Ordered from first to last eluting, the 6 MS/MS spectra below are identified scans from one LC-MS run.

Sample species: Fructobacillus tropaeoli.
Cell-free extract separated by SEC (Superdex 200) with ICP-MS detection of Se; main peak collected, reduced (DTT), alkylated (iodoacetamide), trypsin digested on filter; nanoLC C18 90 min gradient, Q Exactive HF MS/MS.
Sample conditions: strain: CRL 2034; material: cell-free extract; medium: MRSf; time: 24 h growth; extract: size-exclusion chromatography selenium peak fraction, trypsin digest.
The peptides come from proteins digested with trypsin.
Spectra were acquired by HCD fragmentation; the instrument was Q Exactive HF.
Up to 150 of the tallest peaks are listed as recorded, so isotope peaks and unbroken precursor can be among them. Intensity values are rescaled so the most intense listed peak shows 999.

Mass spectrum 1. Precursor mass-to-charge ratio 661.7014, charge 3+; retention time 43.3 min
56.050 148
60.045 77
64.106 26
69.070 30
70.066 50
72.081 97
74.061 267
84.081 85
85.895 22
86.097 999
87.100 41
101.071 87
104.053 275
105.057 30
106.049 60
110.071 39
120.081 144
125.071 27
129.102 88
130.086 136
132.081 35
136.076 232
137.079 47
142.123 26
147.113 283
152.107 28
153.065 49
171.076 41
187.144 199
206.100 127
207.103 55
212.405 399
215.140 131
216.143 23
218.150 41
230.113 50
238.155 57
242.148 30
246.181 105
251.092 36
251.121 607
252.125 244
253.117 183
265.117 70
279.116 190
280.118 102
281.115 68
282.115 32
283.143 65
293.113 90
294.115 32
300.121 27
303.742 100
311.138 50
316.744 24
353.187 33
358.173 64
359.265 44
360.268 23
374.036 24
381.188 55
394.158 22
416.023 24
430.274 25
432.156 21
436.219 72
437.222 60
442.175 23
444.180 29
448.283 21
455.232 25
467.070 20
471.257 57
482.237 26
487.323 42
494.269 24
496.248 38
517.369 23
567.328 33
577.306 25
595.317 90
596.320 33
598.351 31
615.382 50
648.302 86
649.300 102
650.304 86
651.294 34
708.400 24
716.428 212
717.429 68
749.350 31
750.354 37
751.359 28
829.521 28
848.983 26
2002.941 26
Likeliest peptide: LTGSHVISGGGSTITQQLVK - secure, 99%
Fragment ions: 86.097 is imm. L/I | 147.113 is y1 | 74.061 is y1²⁺ | 716.428 is y6 | 187.144 is a2 | 130.086 is y1-NH3 | 215.140 is b2 | 246.181 is y2 | 72.081 is imm. V | 595.317 is b6 | 129.102 is y1-H2O | 101.071 is imm. Q | 84.081 is imm. K-NH3 | 60.045 is imm. S | 717.429 is y6 isotope | 358.173 is internal TQQ | 471.257 is internal ITQQ | 381.188 is internal GSHV | 615.382 is y5 | 359.265 is y3 | 487.323 is y4 | 87.100 is imm. L/I isotope | 110.071 is imm. H | 496.248 is b5 | 596.320 is b6 isotope | 598.351 is y5-NH3 | 829.521 is y7 | 577.306 is b6-H2O | 708.400 is b7 | 360.268 is y3 isotope | 216.143 is b2 isotope
Probably mixed in: MFYETPDSMAK, 2+, precursor 660.29. Ions: 218.150 is y2 | 279.116 is b2 | 436.219 is y4 | 442.175 is b3 | 648.302 is y6 | 749.350 is y7

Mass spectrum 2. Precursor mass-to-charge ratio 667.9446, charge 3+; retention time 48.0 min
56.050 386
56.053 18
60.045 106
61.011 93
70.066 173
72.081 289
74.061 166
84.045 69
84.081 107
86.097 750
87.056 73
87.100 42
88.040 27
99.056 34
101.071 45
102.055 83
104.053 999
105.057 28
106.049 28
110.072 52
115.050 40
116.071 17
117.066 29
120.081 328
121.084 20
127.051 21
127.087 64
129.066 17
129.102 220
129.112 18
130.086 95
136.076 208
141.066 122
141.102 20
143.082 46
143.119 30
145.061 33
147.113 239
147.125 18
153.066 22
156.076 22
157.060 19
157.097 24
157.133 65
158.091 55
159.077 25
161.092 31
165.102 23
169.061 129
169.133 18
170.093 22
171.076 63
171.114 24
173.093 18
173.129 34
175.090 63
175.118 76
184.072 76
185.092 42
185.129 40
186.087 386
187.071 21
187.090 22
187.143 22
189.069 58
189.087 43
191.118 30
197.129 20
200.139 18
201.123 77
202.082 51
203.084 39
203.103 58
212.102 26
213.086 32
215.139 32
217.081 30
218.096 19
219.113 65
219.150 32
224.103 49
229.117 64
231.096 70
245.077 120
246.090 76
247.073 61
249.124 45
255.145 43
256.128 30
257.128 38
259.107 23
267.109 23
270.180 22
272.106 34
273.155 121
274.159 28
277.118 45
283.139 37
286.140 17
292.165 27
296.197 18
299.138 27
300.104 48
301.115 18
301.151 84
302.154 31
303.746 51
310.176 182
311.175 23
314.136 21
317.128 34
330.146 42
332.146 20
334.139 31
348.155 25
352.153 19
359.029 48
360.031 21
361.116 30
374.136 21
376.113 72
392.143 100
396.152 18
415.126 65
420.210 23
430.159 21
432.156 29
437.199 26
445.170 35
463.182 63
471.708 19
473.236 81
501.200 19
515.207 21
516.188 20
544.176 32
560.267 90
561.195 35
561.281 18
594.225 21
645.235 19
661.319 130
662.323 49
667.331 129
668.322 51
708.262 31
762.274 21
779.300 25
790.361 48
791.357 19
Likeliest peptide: ANMDEFAMGGSTETSYYK - secure, 99%
Fragment ions: 104.053 is imm. M | 186.087 is b2 | 120.081 is imm. F | 147.113 is y1 | 129.102 is y1-H2O | 136.076 is imm. Y | 310.176 is y2 | 74.061 is y1²⁺ | 661.319 is y5 | 169.061 is b2-NH3 | 84.081 is imm. K-NH3 | 60.045 is imm. S | 392.143 is internal DEF | 130.086 is y1-NH3 | 560.267 is y4 | 102.055 is imm. E | 473.236 is y3 | 184.072 is internal GGS-H2O | 246.090 is internal MGG | 87.056 is imm. N | 84.045 is imm. E-H2O | 415.126 is b4-NH3 | 463.182 is internal DEFA | 158.091 is a2 | 202.082 is internal GGS | 662.323 is y5 isotope | 790.361 is y6 | 300.104 is b3-NH3 | 330.146 is internal EFA-H2O | 561.195 is b5 | 317.128 is b3 | 544.176 is b5-NH3 | 334.139 is internal TSY-H2O | 708.262 is b6 | 361.116 is internal NMD | 432.156 is b4 | 105.057 is imm. M isotope | 88.040 is imm. D | 292.165 is y2-H2O | 437.199 is y7-H2O²⁺ | 779.300 is b7 | 348.155 is internal EFA | 187.090 is b2 isotope | 374.136 is internal DEF-H2O | 762.274 is b7-NH3 | 314.136 is internal TET-H2O | 332.146 is internal TET | 121.084 is imm. F isotope | 352.153 is internal TSY

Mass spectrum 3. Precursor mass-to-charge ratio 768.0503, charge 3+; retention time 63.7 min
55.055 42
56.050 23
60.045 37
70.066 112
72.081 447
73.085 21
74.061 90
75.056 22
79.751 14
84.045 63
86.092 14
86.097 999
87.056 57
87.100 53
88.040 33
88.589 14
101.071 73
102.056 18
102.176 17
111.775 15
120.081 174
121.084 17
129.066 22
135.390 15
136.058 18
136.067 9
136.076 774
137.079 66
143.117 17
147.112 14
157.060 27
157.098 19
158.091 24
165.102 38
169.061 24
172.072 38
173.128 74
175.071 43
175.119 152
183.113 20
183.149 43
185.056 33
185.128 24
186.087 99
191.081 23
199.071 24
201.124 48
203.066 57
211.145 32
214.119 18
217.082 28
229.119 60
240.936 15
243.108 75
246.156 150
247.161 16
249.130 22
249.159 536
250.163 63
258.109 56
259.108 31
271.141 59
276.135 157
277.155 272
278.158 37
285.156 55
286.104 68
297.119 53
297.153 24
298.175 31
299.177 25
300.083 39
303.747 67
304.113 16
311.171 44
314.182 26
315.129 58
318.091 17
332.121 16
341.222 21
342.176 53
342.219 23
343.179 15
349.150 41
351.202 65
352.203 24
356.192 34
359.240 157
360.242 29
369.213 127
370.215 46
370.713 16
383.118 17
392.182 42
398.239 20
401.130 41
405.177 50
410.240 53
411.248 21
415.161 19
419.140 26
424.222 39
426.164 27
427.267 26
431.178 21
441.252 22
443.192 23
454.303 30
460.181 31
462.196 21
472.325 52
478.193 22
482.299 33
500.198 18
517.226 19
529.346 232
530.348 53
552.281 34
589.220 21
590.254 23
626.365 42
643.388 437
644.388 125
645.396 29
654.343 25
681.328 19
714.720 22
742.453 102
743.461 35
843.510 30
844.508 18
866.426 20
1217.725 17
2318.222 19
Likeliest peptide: YIFQEGQYLDSDTVNGLLAR - secure, 99%
Fragment ions: 86.097 is imm. L/I | 136.076 is imm. Y | 249.159 is a2 | 72.081 is imm. V | 643.388 is y6 | 277.155 is b2 | 529.346 is y5 | 120.081 is imm. F | 359.240 is y3 | 276.135 is internal FQ | 175.119 is y1 | 246.156 is y2 | 644.388 is y6 isotope | 742.453 is y7 | 186.087 is internal GQ | 74.061 is imm. T | 173.128 is internal TV-CO | 101.071 is imm. Q | 286.104 is internal SDT-H2O | 137.079 is imm. Y isotope | 250.163 is a2 isotope | 84.045 is imm. E-H2O | 229.119 is internal LD | 271.141 is internal VNG | 315.129 is internal QEG | 87.056 is imm. N | 203.066 is internal DS | 258.109 is internal QE | 285.156 is internal NGL | 297.119 is internal QEG-H2O | 87.100 is imm. L/I isotope | 530.348 is y5 isotope | 472.325 is y4 | 405.177 is internal FQE | 201.124 is internal TV | 175.071 is internal DS-CO | 392.182 is internal YLD | 626.365 is y6-NH3 | 349.150 is internal GQY | 424.222 is b3 | 300.083 is internal DSD-H2O | 172.072 is internal NG | 60.045 is imm. S | 278.158 is b2 isotope | 743.461 is y7 isotope | 552.281 is b4 | 185.056 is internal DS-H2O | 88.040 is imm. D | 843.510 is y8 | 360.242 is y3 isotope | 645.396 is y6 2nd isotope | 217.082 is internal DT | 419.140 is internal DSDT | 199.071 is internal DT-H2O | 185.128 is internal LA | 158.091 is y1-NH3 | 443.192 is internal QEGQ | 342.219 is y3-NH3 | 478.193 is internal EGQY | 73.085 is imm. V isotope | 462.196 is internal FQEG | 431.178 is internal LDSD | 398.239 is internal NGLL | 183.113 is internal TV-H2O | 681.328 is b5 | 214.119 is internal VN | 102.056 is imm. E | 844.508 is y8 isotope | 121.084 is imm. F isotope | 318.091 is internal DSD | 304.113 is internal SDT | 247.161 is y2 isotope

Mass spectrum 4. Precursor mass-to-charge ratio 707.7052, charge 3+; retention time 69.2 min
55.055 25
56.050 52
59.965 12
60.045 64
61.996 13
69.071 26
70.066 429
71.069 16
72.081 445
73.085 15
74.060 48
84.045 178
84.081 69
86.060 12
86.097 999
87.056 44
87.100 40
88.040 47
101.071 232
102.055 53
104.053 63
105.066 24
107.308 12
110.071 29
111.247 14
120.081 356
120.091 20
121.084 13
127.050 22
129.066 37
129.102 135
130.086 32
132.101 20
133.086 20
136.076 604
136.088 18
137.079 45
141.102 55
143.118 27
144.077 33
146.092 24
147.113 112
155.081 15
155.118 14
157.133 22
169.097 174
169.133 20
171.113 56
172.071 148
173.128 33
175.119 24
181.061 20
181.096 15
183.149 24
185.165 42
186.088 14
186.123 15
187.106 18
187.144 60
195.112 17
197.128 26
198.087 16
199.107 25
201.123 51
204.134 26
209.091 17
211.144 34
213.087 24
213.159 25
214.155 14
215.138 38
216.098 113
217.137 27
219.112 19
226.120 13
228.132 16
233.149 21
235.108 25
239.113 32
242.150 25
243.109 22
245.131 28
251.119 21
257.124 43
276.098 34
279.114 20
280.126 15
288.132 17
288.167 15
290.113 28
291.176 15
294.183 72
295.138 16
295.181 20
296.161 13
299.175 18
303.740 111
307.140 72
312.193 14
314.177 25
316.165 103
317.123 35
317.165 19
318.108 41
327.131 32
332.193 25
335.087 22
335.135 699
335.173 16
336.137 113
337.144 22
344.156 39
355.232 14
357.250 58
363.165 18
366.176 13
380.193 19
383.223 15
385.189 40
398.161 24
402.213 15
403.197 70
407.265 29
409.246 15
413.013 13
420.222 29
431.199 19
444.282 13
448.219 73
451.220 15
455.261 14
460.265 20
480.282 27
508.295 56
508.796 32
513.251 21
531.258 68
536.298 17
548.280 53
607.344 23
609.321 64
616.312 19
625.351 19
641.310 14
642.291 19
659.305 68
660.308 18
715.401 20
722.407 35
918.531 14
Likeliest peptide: NGYIPAFSQQPPTLAEIFK - secure, 99%
Fragment ions: 86.097 is imm. L/I | 335.135 is b3 | 136.076 is imm. Y | 70.066 is imm. P | 120.081 is imm. F | 101.071 is imm. Q | 84.045 is imm. E-H2O | 169.097 is internal PA | 172.071 is b2 | 129.102 is y1-H2O | 336.137 is b3 isotope | 216.098 is internal SQ | 147.113 is y1 | 316.165 is internal PAF | 448.219 is b4 | 307.140 is a3 | 294.183 is y2 | 403.197 is internal PAFS | 84.081 is imm. K-NH3 | 531.258 is internal PAFSQ | 60.045 is imm. S | 609.321 is internal PPTLAE | 187.144 is internal TL-CO | 508.295 is y9²⁺ | 171.113 is internal PT-CO | 141.102 is internal PA-CO | 102.055 is imm. E | 74.060 is y1²⁺ | 137.079 is imm. Y isotope | 87.056 is a1 | 257.124 is internal QQ | 318.108 is b3-NH3 | 87.100 is imm. L/I isotope | 344.156 is internal SQQ | 215.138 is internal TL | 317.123 is b3-H2O | 211.144 is internal IP | 144.077 is a2 | 508.796 is y9²⁺ isotope | 130.086 is y1-NH3 | 407.265 is y3 | 420.222 is a4 | 480.282 is internal PPTLA | 197.128 is internal TL-H2O | 204.134 is y3²⁺ | 199.107 is internal PT | 235.108 is internal FS | 183.149 is internal IP-CO | 607.344 is y5 | 337.144 is b3 2nd isotope | 625.351 is internal PTLAEI | 317.165 is internal PAF isotope | 219.112 is internal AF | 616.312 is b6 | 363.165 is internal FSQ | 195.112 is internal PP | 198.087 is internal SQ-H2O | 71.069 is imm. P isotope | 181.096 is internal PT-H2O | 409.246 is internal PPTL | 918.531 is y8 | 312.193 is internal PTL | 296.161 is internal PPT | 226.120 is internal QP | 121.084 is imm. F isotope

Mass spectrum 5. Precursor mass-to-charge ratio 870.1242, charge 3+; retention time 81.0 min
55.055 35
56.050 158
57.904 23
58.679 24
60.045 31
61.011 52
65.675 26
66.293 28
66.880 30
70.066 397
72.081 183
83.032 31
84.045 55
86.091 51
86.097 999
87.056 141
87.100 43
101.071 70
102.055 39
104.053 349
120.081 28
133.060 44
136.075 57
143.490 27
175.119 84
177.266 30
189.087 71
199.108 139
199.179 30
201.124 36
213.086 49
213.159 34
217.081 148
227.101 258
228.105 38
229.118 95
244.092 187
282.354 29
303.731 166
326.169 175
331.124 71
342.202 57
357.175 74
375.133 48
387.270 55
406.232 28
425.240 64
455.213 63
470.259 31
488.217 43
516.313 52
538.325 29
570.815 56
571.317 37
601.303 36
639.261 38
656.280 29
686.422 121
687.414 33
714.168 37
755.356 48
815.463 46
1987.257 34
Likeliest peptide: SENPDLVLLDQMLPEVEGIEVLR - probable, 90%
Fragment ions: 86.097 is imm. L/I | 70.066 is imm. P | 104.053 is imm. M | 227.101 is internal PE | 244.092 is internal EN | 72.081 is imm. V | 326.169 is internal PDL | 217.081 is b2 | 87.056 is imm. N | 199.108 is internal PE-CO | 686.422 is y6 | 229.118 is internal DL | 175.119 is y1 | 357.175 is internal LDQ | 331.124 is b3 | 189.087 is a2 | 101.071 is imm. Q | 425.240 is internal PDLV | 455.213 is internal PEVE | 342.202 is internal LLD | 570.815 is y10²⁺ | 387.270 is y3 | 84.045 is imm. E-H2O | 516.313 is y4 | 213.086 is internal PD | 375.133 is internal DQM | 755.356 is b7 | 815.463 is y7 | 488.217 is internal LDQM | 87.100 is imm. L/I isotope | 102.055 is imm. E | 639.261 is b6-NH3 | 228.105 is internal PE isotope | 571.317 is y10²⁺ isotope | 201.124 is internal DL-CO | 213.159 is internal LV | 470.259 is internal LLDQ | 60.045 is a1 | 538.325 is internal PDLVL

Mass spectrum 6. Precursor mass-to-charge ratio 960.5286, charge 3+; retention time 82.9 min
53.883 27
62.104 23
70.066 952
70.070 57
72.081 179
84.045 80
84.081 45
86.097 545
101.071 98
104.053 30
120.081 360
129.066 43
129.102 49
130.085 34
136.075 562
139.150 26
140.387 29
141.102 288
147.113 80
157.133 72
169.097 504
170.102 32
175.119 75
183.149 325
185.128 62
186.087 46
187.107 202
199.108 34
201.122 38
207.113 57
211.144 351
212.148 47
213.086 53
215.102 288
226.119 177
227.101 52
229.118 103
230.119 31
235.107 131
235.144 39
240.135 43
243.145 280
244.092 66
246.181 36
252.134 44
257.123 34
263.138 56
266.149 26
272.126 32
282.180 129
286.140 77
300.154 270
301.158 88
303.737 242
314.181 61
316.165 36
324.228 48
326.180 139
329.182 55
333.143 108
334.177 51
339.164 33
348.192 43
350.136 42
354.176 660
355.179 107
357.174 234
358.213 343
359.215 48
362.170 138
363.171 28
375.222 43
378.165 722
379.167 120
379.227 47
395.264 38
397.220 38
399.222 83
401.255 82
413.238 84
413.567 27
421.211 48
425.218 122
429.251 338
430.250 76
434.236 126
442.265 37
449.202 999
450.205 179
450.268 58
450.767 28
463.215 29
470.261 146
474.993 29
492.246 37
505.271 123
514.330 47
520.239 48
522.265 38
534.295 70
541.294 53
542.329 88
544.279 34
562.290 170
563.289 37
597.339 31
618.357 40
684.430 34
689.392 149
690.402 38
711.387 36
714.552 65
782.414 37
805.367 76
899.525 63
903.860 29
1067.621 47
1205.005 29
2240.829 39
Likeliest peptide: DVYAIGDAILPLFAPAGQPAPIALASTAR - probable, 90%
Fragment ions: 449.202 is b4 | 70.066 is imm. P | 378.165 is b3 | 354.176 is internal PAGQ | 136.075 is imm. Y | 86.097 is imm. L/I | 169.097 is internal AP | 120.081 is imm. F | 211.144 is internal LP | 358.213 is internal PLF | 429.251 is internal PLFA | 183.149 is internal LP-CO | 141.102 is internal AP-CO | 215.102 is b2 | 300.154 is internal DAI | 357.174 is internal AIGD | 187.107 is a2 | 72.081 is imm. V | 450.205 is b4 isotope | 226.119 is internal QP | 562.290 is b5 | 689.392 is y7 | 235.107 is internal YA | 282.180 is internal API | 434.236 is y4 | 505.271 is y5 | 379.167 is b3 isotope | 355.179 is internal PAGQ isotope | 101.071 is imm. Q | 301.158 is internal DAI isotope | 413.238 is internal DAIL | 84.045 is imm. Q-NH3 | 286.140 is internal IGD | 805.367 is b8 | 175.119 is y1 | 157.133 is internal AI-CO | 244.092 is internal GDA | 899.525 is y9 | 185.128 is internal AI | 450.268 is y9²⁺ | 207.113 is internal YA-CO | 263.138 is internal VY | 334.177 is internal VYA | 324.228 is internal ILP | 421.211 is a4 | 359.215 is internal PLF isotope | 1067.621 is y11 | 212.148 is internal LP isotope | 186.087 is internal GQ | 348.192 is internal YAI | 240.135 is internal APA | 129.066 is internal AG | 618.357 is y6 | 235.144 is internal VY-CO | 522.265 is internal PAGQPA | 395.264 is internal AILP | 563.289 is b5 isotope | 316.165 is internal FAP | 257.123 is internal AGQ | 544.279 is b5-H2O | 170.102 is internal AP isotope | 597.339 is internal PLFAPA | 450.767 is y9²⁺ isotope | 266.149 is internal PAP